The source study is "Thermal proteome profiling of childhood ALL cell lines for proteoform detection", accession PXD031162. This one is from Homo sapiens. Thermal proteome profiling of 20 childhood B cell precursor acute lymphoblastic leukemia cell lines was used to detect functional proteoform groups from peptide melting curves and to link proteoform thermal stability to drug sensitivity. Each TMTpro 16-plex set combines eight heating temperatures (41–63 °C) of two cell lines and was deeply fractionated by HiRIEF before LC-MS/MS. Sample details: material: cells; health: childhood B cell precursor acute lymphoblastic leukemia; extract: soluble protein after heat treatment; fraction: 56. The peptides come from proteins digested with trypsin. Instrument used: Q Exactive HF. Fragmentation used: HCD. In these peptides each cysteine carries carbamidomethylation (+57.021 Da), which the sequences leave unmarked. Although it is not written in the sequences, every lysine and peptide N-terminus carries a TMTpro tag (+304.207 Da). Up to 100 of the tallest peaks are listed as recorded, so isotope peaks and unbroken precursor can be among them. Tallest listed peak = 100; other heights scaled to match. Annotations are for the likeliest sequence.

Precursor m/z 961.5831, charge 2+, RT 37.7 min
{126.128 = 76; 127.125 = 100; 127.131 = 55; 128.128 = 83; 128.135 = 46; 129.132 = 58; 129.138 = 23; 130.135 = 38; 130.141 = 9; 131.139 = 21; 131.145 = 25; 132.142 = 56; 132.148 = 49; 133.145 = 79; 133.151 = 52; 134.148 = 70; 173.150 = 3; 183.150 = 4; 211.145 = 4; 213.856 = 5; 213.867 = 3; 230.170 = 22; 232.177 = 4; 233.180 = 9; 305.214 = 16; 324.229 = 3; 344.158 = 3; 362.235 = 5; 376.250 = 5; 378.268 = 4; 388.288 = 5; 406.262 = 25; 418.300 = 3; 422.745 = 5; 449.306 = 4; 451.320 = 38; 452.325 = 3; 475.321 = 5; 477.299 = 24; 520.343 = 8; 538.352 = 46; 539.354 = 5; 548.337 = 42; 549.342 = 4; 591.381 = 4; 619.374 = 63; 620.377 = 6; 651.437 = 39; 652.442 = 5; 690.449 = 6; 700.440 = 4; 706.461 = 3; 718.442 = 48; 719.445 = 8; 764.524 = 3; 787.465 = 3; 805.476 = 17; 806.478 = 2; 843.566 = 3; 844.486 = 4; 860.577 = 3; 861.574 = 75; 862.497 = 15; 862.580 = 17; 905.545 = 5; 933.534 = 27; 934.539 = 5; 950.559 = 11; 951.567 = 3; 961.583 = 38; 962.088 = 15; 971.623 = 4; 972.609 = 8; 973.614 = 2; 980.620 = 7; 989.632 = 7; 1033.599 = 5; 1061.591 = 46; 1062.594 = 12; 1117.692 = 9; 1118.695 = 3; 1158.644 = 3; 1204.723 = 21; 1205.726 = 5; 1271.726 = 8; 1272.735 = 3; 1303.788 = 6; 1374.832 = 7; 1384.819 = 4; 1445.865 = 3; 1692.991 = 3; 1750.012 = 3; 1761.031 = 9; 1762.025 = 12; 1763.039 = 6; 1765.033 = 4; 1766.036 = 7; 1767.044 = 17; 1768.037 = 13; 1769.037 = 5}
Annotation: reporter ion at 126.128, reporter ion at 127.125, reporter ion at 127.131, reporter ion at 128.128, reporter ion at 128.135, reporter ion at 129.132, reporter ion at 129.138, reporter ion at 130.135, reporter ion at 130.141, reporter ion at 131.139, reporter ion at 131.145, reporter ion at 132.142, reporter ion at 132.148, reporter ion at 133.145, reporter ion at 133.151, reporter ion at 134.148, internal-PI-CO at 183.150, internal-PI at 211.145, tag ion at 305.214, internal-PIL at 324.229, internal-SGAQ at 344.158, a1 at 378.268, b1 at 406.262, a2 at 449.306, y1 at 451.320, y1 isotope at 452.325, b2 at 477.299, a3 at 520.343, y2 at 538.352, y2 isotope at 539.354, b3 at 548.337, b3 isotope at 549.342, a4 at 591.381, b4 at 619.374, b4 isotope at 620.377, y3 at 651.437, y3 isotope at 652.442, a5 at 690.449, b5 at 718.442, b5 isotope at 719.445, y4 at 764.524, b6-H2O at 787.465, b6 at 805.476, b6 isotope at 806.478, y5-H2O at 843.566, b7-H2O at 844.486, y5 at 861.574, b7 at 862.497, y5 isotope at 862.580, b8 at 933.534, b8 isotope at 934.539, parent 2+ at 961.583, parent 2+ isotope at 962.088, y6-H2O at 971.623, y6-NH3 at 972.609, y6-NH3 isotope at 973.614, y6 at 989.632, a9 at 1033.599, b9 at 1061.591, b9 isotope at 1062.594, y8 at 1117.692, y8 isotope at 1118.695, b10 at 1158.644, y9 at 1204.723, y9 isotope at 1205.726, b11 at 1271.726, b11 isotope at 1272.735, y10 at 1303.788, y11 at 1374.832, b12 at 1384.819, y12 at 1445.865
Leading candidate: TAAAVSGAQPILSK
Chance of being right: 0.99
Modified residues: only the fixed ones; Molecular formula: C73[13C]14H150N18[15N]4O25; Theoretical neutral mass: 1921.1494 Da; Precursor mass error: +1.2 ppm; Share of listed intensity explained: 90%; Cleavages seen: 13 of 13; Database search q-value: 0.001; Species: Homo sapiens; Observed mass: 1921.152 Da; Residues whose order the peaks leave open: none